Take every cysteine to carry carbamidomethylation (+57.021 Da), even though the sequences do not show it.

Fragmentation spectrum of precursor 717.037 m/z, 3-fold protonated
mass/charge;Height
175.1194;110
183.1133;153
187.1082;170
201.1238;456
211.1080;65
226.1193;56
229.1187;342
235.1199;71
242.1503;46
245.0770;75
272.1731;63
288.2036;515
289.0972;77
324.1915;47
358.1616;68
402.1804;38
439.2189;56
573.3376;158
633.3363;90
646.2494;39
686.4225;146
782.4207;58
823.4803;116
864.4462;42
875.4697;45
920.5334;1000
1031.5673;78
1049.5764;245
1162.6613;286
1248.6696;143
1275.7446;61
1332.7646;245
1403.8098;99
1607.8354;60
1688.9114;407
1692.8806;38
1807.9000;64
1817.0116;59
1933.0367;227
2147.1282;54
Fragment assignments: 175.1194 -> y1; 288.2036 -> y2; 573.3376 -> y5; 686.4225 -> y6; 823.4803 -> y7; 920.5334 -> y8; 1049.5764 -> y9; 1162.6613 -> y10; 1275.7446 -> y11; 1332.7646 -> y12; 1403.8098 -> y13; 782.4207 -> y14 2+; 1692.8806 -> y15; 1807.9000 -> y16; 229.1187 -> b2; 1031.5673 -> y9-H2O; 211.1080 -> b2-H2O; 324.1915 -> b3-H2O; 439.2189 -> b4-H2O; 201.1238 -> a2; 235.1199 -> int(PH); 242.1503 -> int(AGL); 245.0770 -> int(DE); 289.0972 -> int(CAG); 358.1616 -> int(LDE); 402.1804 -> int(CAGL); 633.3363 -> int(PHLGLD)
Best match: EVLDECAGLLEPHLGLDLR (99%)
Explained intensity: 75% | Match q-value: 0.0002 | From protein: Phthiocerol/phenolphthiocerol synthesis polyketide synthase type I PpsE (ppsE3, A0ABY3ZBR3) | Location: 585-603 | Observed mass: 2148.089 Da

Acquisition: Sample species: Streptomyces rimosus subsp. rimosus. Proteins were subjected to digestion with trypsin. Instrument: Q Exactive HF. Fragment m/z values are singly charged equivalents where a charge could be assigned, and as recorded otherwise.